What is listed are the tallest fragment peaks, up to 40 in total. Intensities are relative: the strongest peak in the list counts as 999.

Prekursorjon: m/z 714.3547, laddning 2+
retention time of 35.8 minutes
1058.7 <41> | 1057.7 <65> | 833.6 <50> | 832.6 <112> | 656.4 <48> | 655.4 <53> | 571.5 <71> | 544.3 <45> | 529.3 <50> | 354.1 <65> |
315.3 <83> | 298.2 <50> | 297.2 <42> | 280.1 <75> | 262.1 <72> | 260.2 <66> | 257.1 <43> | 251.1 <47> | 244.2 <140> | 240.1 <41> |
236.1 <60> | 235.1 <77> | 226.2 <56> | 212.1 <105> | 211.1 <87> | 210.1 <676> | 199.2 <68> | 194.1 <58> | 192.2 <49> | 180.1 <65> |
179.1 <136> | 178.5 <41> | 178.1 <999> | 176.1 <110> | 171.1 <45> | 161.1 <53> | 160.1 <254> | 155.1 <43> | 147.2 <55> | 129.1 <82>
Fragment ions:
147.2: y1
244.2: y2
315.3: y3
571.5: y6
832.6: y9
1057.7: y12
529.3: y12++
257.1: b3
129.1: y1-H2O
226.2: y2-H2O
298.2: y3-NH3
240.1: b3-NH3
354.1: b5-NH3
833.6: y9 isotope
1058.7: y12 isotope
Peptide matches:
#1 QGAGGPGAGGFGAQAPK | 0.90
PTMs: none; Monoisotopic mass: 1426.6953 Da; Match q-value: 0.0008; Observed mass: 1426.695 Da; Peptide ends: one end was not made by the enzyme; Residues whose order the peaks leave open: Q1-A3, P6-A8, G9-F11, G12-Q14

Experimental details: Proteins were proteolysed with trypsin. The data were collected using HCD fragmentation. Expect fragment mass errors of up to 0.5 m/z.